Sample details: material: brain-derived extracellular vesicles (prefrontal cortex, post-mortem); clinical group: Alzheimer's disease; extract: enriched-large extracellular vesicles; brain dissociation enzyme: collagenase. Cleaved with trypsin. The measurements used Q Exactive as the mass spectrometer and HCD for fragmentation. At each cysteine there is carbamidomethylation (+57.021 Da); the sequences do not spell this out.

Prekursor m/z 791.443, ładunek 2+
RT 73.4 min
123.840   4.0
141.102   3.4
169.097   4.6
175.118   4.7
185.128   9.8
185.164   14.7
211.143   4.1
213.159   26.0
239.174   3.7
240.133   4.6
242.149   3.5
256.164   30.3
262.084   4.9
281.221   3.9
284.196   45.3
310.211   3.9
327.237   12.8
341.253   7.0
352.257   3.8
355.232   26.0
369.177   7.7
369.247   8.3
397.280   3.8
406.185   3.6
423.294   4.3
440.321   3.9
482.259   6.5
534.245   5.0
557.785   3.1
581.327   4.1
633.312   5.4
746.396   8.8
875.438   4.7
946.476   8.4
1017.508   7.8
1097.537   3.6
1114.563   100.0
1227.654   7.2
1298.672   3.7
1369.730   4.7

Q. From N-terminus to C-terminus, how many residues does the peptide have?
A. The peptide has 15 residues.

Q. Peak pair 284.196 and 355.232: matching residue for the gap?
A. Delta = 71.036; match: alanine (A) (residue mass 71.037).

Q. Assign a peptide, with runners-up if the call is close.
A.
* VLAALPAAELVQACR	99%

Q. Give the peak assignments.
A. 141.102: internal PA-CO, 169.097: internal PA, 175.118: y1, 185.128: internal LA, 185.164: a2, 211.143: internal LP, 213.159: b2, 240.133: internal PAA, 256.164: internal LAA, 284.196: b3, 327.237: a4, 355.232: b4, 369.177: internal PAAE, 369.247: internal LAAL, 406.185: y3, 482.259: internal PAAEL, 534.245: y4, 557.785: y10 2+, 581.327: internal PAAELV, 633.312: y5, 746.396: y6, 875.438: y7, 946.476: y8, 1017.508: y9, 1097.537: y10-NH3, 1114.563: y10, 1227.654: y11, 1369.730: y13

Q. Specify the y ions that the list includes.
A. y1, y3, y4, y5, y6, y7, y8, y9, y10, y11 and y13.

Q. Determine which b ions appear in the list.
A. b2, b3 and b4.